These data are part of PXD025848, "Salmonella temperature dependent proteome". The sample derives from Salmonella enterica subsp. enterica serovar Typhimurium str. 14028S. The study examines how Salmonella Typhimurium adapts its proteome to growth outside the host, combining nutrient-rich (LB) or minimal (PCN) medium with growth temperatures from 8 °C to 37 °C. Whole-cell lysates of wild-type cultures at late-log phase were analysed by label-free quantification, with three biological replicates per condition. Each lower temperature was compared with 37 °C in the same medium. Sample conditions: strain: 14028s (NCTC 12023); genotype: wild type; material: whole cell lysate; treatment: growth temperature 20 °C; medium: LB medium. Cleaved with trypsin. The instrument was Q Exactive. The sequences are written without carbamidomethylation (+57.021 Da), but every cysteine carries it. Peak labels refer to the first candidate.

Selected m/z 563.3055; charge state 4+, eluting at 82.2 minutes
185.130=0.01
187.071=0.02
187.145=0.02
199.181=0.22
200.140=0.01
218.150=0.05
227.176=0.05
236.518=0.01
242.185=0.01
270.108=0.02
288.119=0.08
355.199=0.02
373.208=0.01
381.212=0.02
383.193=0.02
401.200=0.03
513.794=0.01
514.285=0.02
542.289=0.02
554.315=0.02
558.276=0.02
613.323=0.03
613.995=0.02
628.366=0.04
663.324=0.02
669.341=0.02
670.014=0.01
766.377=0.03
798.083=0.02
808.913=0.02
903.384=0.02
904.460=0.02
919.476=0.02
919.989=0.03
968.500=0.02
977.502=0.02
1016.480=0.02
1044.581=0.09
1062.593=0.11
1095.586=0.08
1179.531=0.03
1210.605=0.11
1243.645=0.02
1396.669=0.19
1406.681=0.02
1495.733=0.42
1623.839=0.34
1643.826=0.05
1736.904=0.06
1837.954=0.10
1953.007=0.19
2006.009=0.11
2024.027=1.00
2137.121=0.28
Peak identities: {"218.150": "y2", "381.212": "y3", "1095.586": "y9", "1210.605": "y10", "663.324": "y11 2+", "1396.669": "y12", "1495.733": "y13", "1623.839": "y14", "1736.904": "y15", "1837.954": "y16", "919.476": "y16 2+", "613.323": "y16 3+", "1953.007": "y17", "2024.027": "y18", "2137.121": "y19", "227.176": "b2", "514.285": "b5", "200.140": "y2-H2O", "977.502": "y8-NH3", "968.500": "y17-NH3 2+", "2006.009": "y18-H2O", "199.181": "a2", "185.130": "int(IA)", "187.071": "int(AD)", "242.185": "int(LK)", "270.108": "int(ADT-H2O)", "288.119": "int(ADT)", "401.200": "int(IADT)"}
First choice: LIADTLKVADDTQRSELYAK - 99%
Modifications: none
Chemical formula: C98H164N26O34
Precursor mass error: +1.1 ppm
Share of listed intensity explained: 83%
Bonds covered: 13 of 19